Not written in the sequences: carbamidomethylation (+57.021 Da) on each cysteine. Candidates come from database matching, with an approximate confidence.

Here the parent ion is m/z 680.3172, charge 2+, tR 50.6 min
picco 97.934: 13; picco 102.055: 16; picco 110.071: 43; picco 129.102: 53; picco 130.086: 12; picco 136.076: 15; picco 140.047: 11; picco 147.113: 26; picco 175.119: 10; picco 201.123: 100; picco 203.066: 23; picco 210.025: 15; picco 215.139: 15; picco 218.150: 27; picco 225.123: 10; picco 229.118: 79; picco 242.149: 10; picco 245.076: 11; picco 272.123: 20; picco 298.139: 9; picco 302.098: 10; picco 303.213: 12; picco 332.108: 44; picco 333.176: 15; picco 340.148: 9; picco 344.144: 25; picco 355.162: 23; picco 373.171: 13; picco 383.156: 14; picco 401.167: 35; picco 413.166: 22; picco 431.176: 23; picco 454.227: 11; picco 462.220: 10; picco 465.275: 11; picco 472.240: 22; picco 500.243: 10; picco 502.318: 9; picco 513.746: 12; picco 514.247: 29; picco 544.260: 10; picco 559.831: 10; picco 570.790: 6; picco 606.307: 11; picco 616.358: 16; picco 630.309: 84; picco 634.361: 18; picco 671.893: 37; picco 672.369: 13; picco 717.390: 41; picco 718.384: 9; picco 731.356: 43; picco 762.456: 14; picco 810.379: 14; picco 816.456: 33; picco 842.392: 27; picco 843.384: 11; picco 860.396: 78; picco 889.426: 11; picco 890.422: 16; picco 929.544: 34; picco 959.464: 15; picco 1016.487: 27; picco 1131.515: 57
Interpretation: VEN[Deamidated]GVETPAEDAK 99%
Modifications: deamidation on N3
Chemical formula: C56H90N14O25
Precursor mass error: -0.2 ppm
Cleavages seen: 10 of 12
From protein: Perilipin (NEMVEDRAFT_v1g237612, A7SZB9)
Species: Nematostella vectensis
Observed mass: 1358.620 Da
Residues whose order the peaks leave open: V1-E2, P8-A9
Ion assignments: 147.113 y1; 218.150 y2; 333.176 y3; 462.220 y4; 630.309 y6; 731.356 y7; 860.396 y8; 959.464 y9; 1016.487 y10; 1131.515 y11; 229.118 b2; 344.144 b3; 401.167 b4; 129.102 y1-H2O; 130.086 y1-NH3; 842.392 y8-H2O; 383.156 b4-H2O; 201.123 a2; 373.171 a4; 245.076 internal EN[Deamidated]; 272.123 internal N[Deamidated]GV; 298.139 internal PAE; 302.098 internal EN[Deamidated]G; 413.166 internal PAED; 102.055 Imm-E

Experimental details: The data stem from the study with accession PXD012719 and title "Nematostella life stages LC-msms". This sample is of Nematostella vectensis origin. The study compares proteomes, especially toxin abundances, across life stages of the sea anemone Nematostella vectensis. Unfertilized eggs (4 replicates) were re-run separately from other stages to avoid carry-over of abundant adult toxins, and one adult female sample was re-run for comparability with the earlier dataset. Protein digestion was performed with trypsin. Fragmentation by HCD; spectra measured on Q Exactive.